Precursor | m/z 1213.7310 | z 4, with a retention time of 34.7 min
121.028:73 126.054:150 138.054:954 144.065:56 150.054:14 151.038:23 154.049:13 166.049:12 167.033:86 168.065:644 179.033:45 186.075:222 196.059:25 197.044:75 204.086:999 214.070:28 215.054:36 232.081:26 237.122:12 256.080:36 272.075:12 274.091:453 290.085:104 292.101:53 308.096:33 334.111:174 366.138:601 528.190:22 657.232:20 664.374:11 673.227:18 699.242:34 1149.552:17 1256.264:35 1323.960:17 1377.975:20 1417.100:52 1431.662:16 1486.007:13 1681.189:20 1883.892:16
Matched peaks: no assignments
Ranking: no confident match

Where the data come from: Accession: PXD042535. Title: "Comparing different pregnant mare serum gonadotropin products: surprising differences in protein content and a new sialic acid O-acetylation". Derived from Equus caballus. Recorded for this sample: material: pregnant mare serum gonadotropin product; product: company A. Peptides were generated by digestion with trypsin. Instrument: Q Exactive.